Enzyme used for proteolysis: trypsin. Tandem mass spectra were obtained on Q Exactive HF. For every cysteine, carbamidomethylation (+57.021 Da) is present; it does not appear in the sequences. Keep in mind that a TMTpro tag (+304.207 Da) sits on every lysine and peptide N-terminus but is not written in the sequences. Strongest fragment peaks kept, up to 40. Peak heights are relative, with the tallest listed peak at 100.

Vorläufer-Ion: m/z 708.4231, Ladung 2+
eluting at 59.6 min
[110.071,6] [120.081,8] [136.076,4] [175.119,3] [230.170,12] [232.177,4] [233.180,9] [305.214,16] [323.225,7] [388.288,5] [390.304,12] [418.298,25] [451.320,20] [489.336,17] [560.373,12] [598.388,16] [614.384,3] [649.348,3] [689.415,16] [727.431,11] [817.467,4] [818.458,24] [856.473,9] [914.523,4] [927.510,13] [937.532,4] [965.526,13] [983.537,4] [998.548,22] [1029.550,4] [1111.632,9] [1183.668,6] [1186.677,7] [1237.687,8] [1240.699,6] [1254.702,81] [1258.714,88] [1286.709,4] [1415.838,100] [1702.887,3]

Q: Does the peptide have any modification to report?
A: None.

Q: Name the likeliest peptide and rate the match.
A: LAAEEFK, very strong

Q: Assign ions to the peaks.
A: 451.320 [y1], 598.388 [y2], 727.431 [y3], 856.473 [y4], 927.510 [y5], 998.548 [y6], 418.298 [b1], 489.336 [b2], 560.373 [b3], 689.415 [b4], 818.458 [b5], 965.526 [b6], 390.304 [a1], 937.532 [a6], 1415.838 [parent], 120.081 [immonium F], 305.214 [tag ion]

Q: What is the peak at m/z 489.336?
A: m/z 489.336 is due to b2, that is, the first 2 residues (LA), charge 1+.

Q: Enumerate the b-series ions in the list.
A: b1, b2, b3, b4, b5 and b6.